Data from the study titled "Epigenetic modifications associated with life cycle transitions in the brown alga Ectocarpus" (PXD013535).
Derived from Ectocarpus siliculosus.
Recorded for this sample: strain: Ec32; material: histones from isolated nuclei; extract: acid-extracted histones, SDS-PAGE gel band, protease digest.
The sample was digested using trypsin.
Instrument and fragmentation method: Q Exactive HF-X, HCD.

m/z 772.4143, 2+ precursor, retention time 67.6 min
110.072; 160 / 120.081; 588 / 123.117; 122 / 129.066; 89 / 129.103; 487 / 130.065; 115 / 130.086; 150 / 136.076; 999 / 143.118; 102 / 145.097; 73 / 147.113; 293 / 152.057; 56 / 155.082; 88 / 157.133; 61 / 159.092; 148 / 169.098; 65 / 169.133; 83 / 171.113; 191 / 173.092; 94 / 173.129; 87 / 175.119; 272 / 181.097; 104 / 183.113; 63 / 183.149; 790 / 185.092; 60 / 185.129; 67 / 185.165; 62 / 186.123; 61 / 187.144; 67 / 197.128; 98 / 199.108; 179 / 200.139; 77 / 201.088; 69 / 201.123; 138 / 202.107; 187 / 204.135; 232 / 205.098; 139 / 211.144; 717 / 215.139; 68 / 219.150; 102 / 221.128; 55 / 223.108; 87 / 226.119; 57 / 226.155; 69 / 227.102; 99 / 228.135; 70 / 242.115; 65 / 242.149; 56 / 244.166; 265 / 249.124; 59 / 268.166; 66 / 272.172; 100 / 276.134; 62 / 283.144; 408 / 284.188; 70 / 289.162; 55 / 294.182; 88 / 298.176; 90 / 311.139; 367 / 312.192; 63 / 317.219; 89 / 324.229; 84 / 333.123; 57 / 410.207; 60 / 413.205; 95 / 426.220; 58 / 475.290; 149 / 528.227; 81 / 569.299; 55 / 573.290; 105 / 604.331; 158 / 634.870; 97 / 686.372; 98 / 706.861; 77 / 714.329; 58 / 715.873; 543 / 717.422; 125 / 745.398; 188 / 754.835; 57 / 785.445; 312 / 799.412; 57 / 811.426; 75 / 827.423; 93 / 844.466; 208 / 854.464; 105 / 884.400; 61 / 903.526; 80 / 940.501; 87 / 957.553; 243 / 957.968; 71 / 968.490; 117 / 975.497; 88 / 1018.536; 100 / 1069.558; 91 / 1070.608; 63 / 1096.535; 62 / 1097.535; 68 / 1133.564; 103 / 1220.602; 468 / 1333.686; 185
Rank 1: IPISDN[+0.9840]SVIEGTLGK
Certainty: 98%
Other contenders: nothing close
Modifications: deamidation on N6 | Monoisotopic mass: 1542.8141 Da | Mass error: -0.0 ppm | From protein: 60S ribosomal protein L7 (Esi_0103_0025, D8LCF0) | Residues: 166-180 | Organism: Ectocarpus siliculosus | Neutral mass: 1542.814 Da | Residues the ladder does not order: N6-V8, G11-T12
Peaks accounted for: y1 147.113, y2 204.135, y3 317.219, y5 475.290, y6 604.331, y7 717.422, y10 1018.536, y11 1133.564, y12 1220.602, y13 1333.686, y14++ 715.873, b2 211.144, b3 324.229, b8 827.423, b9 940.501, y1-H2O 129.103, y1-NH3 130.086, y2-H2O 186.123, y14-H2O++ 706.861, a2 183.149, int(PIS) 298.176, int(PISD) 413.205, int(PISDN[+0.9840]) 528.227